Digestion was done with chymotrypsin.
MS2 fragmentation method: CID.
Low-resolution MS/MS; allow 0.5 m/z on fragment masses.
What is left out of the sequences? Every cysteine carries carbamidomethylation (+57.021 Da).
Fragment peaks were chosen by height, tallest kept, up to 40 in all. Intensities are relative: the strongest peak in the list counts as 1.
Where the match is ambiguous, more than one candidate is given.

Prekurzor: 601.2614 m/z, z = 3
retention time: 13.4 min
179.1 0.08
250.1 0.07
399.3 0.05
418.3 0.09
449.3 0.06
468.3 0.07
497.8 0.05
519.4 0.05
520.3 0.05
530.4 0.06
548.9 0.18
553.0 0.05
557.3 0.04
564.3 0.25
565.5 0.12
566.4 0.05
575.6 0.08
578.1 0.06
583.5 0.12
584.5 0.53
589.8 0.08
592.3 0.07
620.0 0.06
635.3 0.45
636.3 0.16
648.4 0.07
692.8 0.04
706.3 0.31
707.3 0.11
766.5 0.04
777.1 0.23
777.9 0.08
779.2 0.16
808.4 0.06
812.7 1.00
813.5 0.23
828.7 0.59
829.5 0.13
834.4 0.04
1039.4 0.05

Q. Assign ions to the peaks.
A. 179.1: y1; 250.1: y2; 418.3: b4; 449.3: y4; 497.8: y9^2+; 519.4: b5; 548.9: b9^2+; 564.3: y5; 565.5: y5 13C; 584.5: b10^2+; 620.0: b11^2+; 635.3: y6; 636.3: y6 13C; 648.4: b6; 692.8: y12^2+; 706.3: y7; 707.3: y7 13C; 766.5: y13^2+; 777.1: b14^2+; 808.4: b7; 812.7: b15^2+; 834.4: y8

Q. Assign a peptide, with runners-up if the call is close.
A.
1) KAAFTECCQAADKAAC	99%

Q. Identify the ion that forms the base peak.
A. m/z: 812.7 | Ion: b15^2+ | Description: the first 15 residues (KAAFTECCQAADKAA), charge 2+

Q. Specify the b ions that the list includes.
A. b4, b5, b6, b7, b9, b10, b11, b14 and b15.

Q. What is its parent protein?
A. Albumin (ALB, P02768), residues 186 to 201.

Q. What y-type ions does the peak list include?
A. y1, y2, y4, y5, y6, y7, y8, y9, y12 and y13.